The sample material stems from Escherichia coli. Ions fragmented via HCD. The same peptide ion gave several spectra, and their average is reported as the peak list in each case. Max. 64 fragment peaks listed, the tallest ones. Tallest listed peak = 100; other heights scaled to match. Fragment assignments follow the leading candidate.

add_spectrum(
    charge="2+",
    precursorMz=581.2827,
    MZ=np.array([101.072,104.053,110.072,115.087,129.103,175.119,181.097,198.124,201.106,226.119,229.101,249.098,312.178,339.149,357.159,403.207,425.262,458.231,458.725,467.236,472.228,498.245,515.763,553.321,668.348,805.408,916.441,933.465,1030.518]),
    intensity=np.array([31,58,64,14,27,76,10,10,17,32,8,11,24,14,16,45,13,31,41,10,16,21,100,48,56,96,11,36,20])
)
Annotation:
175.12 → y1 +R
312.18 → y2 +H
425.26 → y3 +L
553.32 → y4 +Q
668.35 → y5 +D
805.41 → y6 +H
403.21 → y6++
933.47 → y7 +Q
467.24 → y7++
1030.52 → y8 +P
515.76 → y8++
229.10 → b2 +MP
357.16 → b3 +Q
916.44 → y7-NH3
458.23 → y7-H2O++
458.73 → y7-NH3++
339.15 → b3-H2O
201.11 → a2
198.12 → internal PQ-CO
226.12 → internal PQ
101.07 → imm Q
104.05 → imm M
110.07 → imm H
Likeliest peptide: MPQHDQLHR [99%]
Calculated mass: 1160.5509 Da
Matched intensity: 90%
Backbone bonds with an ion: 8 of 8
Protein: 33 kDa chaperonin (hslO, P0A6Y5)
Stretches of unproven order: none